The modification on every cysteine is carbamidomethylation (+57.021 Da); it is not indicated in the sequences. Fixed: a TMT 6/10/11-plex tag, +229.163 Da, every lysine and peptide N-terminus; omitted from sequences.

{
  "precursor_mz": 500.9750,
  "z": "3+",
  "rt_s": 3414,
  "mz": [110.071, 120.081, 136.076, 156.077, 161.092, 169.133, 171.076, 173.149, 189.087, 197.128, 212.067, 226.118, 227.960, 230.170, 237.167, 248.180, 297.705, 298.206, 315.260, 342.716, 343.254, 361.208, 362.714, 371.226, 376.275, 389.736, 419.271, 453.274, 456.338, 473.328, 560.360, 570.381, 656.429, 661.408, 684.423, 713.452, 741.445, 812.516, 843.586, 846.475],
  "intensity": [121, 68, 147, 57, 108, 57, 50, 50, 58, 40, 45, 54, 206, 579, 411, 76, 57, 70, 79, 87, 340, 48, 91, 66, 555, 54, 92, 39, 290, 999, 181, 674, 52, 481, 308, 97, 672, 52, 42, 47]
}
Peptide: LLNNGVTSPK - confident
Chemical formula: C61[13C]8H119N15[15N]2O19 | Mass error: -3.0 ppm | Bond coverage: 9 of 9 | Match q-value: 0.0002 | Precursor neutral mass: 1499.903 Da | Order taken from the database: none
Assigned peaks: 161.092 = internal-TS-CO, 171.076 = internal-TS-H2O, 189.087 = internal-TS, 230.170 = cleaved tag, 237.167 = y2++, 315.260 = a1, 343.254 = b1, 376.275 = y1, 456.338 = b2, 473.328 = y2, 560.360 = y3, 570.381 = b3, 656.429 = a4, 661.408 = y4, 684.423 = b4, 713.452 = a5, 741.445 = b5

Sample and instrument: The sample was sourced from Drosophila melanogaster. Sample conditions: material: embryos; time: 18-24 h after egg laying; extract: anti-HA immunoprecipitation; mixed conditions: BRWD3-HA IP and Oregon-R control IP, 3 replicates each. Cleaved with trypsin. Acquired on Orbitrap Fusion with HCD.